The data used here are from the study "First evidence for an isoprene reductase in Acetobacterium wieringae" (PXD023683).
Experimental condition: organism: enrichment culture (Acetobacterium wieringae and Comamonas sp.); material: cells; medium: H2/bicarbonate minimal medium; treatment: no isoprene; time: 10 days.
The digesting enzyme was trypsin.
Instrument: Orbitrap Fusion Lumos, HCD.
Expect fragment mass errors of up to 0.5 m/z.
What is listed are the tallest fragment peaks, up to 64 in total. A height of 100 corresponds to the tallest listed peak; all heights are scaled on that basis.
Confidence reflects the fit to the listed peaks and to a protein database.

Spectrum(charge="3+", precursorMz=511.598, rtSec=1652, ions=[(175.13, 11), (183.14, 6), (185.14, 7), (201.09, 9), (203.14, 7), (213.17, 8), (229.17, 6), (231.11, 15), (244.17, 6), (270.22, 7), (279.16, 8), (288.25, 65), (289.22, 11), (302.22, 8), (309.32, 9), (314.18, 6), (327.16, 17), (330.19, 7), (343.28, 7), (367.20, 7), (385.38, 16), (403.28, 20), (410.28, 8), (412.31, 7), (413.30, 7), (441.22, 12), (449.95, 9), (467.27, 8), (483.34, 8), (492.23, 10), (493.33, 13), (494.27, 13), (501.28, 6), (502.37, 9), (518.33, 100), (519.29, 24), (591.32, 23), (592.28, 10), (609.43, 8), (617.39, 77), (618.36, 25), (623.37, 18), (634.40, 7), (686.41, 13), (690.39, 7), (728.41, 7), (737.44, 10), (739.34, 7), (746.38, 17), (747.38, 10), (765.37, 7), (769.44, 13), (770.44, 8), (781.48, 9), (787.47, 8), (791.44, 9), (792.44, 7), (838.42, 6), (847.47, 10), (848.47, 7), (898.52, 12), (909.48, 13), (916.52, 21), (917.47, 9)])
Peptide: VKDLTETEVN(deam)DLR
How sure: 99%
Mods: deamidation on N10; Formula: C64H109N17O26; Neutral mass: 1531.772 Da; Order taken from the database: V1-D3, L4-T5
Peak assignments: y1 at 175.13, y2-H2O at 270.22, b5++ at 279.16, y2 at 288.25, y5++ at 309.32, b3 at 343.28, y3 at 403.28, b8-H2O++ at 449.95, y4-NH3 at 501.28, y4 at 518.33, y4 M+1 at 519.29, y5 at 617.39, y5 M+1 at 618.36, b11++ at 623.37, b6 at 686.41, y6-H2O at 728.41, y6 at 746.38, y6 M+1 at 747.38, b7-H2O at 769.44, b7-H2O M+1 at 770.44, b7 at 787.47, y7 at 847.47, y7 M+1 at 848.47, b8-H2O at 898.52, b8 at 916.52, b8 M+1 at 917.47